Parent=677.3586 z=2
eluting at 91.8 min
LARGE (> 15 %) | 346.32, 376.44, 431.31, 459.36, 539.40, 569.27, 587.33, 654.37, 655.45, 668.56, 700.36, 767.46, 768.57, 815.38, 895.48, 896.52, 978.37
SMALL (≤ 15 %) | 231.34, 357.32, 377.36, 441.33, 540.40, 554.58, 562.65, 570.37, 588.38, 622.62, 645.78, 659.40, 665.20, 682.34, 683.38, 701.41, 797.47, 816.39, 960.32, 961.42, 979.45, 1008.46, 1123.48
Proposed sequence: TEDIQLDYK[TMT6plex], 99%
Modified residues: a TMT 6/10/11-plex tag on K9
Elemental formula: C57[13C]4H97N12[15N]O21
Theoretical neutral mass: 1352.7027 Da
Backbone bonds with an ion: 7 of 8
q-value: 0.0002
Source protein: Matrix remodeling-associated protein 8 (Mxra8, Q9DBV4)
Protein's organism: Mus musculus
Precursor neutral mass: 1352.703 Da
Order not fixed by the main ion series: T1-E2
Assigned peaks:
376.44,y1
539.40,y2
654.37,y3
767.46,y4
895.48,y5
1008.46,y6
1123.48,y7
562.65,y7^2
231.34,b2
346.32,b3
459.36,b4
587.33,b5
700.36,b6
815.38,b7
978.37,b8
441.33,b4-H2O
569.27,b5-H2O
682.34,b6-H2O
797.47,b7-H2O
960.32,b8-H2O
961.42,b8-NH3
431.31,a4
668.56,p-H2O^2
377.36,y1 iso1
540.40,y2 iso1
588.38,b5 iso1
655.45,y3 iso1
701.41,b6 iso1
768.57,y4 iso1
816.39,b7 iso1
896.52,y5 iso1
979.45,b8 iso1

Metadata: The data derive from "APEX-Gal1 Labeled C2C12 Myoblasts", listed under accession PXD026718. The biological material was derived from Mus musculus. The study looks for cell-surface interaction partners of the glycan binding protein galectin-1 in mouse myoblasts, since these interactions influence myogenic differentiation. A proximity labeling (APEX) galectin-1 construct biotinylated nearby proteins, which were enriched on streptavidin and quantified by TMT-multiplexed LC-MS/MS. Recorded for this sample: strain: C2C12; material: myoblast cells; treatment: APEX-galectin-1 proximity labeling; extract: streptavidin enrichment of biotinylated proteins. Protein cleavage by trypsin. Recorded with CID fragmentation (instrument: Orbitrap Fusion). Fragment m/z values are accurate only to about 0.5.